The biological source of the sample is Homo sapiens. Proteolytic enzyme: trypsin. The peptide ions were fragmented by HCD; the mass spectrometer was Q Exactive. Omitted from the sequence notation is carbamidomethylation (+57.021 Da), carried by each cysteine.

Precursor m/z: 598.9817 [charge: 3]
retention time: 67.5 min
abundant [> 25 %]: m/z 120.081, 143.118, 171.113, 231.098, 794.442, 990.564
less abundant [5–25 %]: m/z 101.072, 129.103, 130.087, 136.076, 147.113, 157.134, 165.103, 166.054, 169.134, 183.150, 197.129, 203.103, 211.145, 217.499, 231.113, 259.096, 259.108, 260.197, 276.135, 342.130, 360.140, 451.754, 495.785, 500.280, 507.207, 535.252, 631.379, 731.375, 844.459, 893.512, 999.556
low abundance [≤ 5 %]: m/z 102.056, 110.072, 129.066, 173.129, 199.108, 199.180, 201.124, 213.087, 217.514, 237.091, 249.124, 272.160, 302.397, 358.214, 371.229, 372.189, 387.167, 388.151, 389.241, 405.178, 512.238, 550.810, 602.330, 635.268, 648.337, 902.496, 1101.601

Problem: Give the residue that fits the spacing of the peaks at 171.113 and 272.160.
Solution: The gap is 101.047, which matches threonine (T), residue mass 101.048.

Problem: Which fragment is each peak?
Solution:
147.113: y1
260.197: y2
389.241: y3
631.379: y4
794.442: y5
893.512: y6
990.564: y7
495.785: y7^2+
171.113: b2
272.160: b3
129.103: y1-18
130.087: y1-17
371.229: y3-18
1101.601: y8-17
550.810: y8-18^2+
512.238: b5-18
143.118: a2
169.134: int PV-28
173.129: int VT-28
197.129: int PV
201.124: int VT
203.103: int TE-28
213.087: int TE-18
231.098: int TE
259.096: int EE
276.135: int FQ
342.130: int TEE-18
360.140: int TEE
372.189: int K(+114.04)E
387.167: int EFQ-18
405.178: int EFQ
507.207: int TEEF
535.252: int YK(+114.04)E
602.330: int PVYK(+114.04)
648.337: int YK(+114.04)EL
731.375: int PVYK(+114.04)E
844.459: int PVYK(+114.04)EL
101.072: Imm-Q
102.056: Imm-E
120.081: Imm-F
136.076: Imm-Y

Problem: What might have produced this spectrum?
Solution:
- AVTEEFQPVYK(+114.04)ELK: 99%

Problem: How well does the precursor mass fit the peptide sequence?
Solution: Expected m/z 598.9806; deviation +1.8 ppm.

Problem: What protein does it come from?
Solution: Integrin beta-1 (ITGB1, P05556), residues 336 to 349.

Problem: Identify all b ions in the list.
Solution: b2 and b3.

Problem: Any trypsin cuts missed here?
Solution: No.